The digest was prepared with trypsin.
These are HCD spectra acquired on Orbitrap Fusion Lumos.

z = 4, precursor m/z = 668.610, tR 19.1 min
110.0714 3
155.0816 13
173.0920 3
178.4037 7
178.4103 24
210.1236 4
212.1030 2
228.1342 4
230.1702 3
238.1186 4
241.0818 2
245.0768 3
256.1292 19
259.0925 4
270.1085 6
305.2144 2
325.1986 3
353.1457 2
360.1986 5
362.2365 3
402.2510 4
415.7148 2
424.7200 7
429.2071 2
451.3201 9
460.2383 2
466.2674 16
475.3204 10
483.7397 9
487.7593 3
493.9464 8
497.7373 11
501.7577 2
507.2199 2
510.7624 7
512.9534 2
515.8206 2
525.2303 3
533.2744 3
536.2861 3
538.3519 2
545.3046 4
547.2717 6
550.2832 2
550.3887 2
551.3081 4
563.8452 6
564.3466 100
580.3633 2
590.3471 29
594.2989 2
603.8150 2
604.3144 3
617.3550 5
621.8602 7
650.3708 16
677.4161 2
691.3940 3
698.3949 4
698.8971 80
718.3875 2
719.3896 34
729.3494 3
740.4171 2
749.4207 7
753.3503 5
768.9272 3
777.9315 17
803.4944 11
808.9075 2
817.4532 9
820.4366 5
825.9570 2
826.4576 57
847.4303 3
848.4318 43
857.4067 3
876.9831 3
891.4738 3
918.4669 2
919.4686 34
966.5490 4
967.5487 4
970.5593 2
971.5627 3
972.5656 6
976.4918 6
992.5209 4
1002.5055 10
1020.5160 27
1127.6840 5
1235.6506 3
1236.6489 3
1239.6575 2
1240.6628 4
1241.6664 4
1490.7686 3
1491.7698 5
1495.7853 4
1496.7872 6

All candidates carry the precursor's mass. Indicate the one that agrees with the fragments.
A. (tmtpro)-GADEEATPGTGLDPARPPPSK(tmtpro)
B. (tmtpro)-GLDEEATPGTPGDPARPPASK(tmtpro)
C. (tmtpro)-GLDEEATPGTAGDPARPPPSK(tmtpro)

The answer is B. Tally of matched b and y ions: 3 for A, 23 for B and 16 for C.

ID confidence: 99%
Matched peaks:
  451.3201 y1
  538.3519 y2
  803.4944 y5
  402.2510 y5^2
  515.8206 y7^2
  1127.6840 y8
  564.3466 y8^2
  621.8602 y9^2
  650.3708 y10^2
  698.8971 y11^2
  466.2674 y11^3
  749.4207 y12^2
  777.9315 y13^2
  826.4576 y14^2
  551.3081 y14^3
  876.9831 y15^2
  362.2365 b1
  475.3204 b2
  590.3471 b3
  719.3896 b4
  848.4318 b5
  919.4686 b6
  1020.5160 b7
  740.4171 y12-H2O^2
  768.9272 y13-H2O^2
  817.4532 y14-H2O^2
  1002.5055 b7-H2O
  691.3940 a4
  820.4366 a5
  891.4738 a6
  992.5209 a7
  155.0816 int. PG
  173.0920 int. AT
  238.1186 int. TPG-H2O
  241.0818 int. EE-H2O
  245.0768 int. DE
  256.1292 int. TPG
  259.0925 int. EE
  270.1085 int. PGD
  325.1986 int. PAR
  525.2303 int. PGTPGD
  594.2989 int. PGDPAR
  305.2144 cleaved tag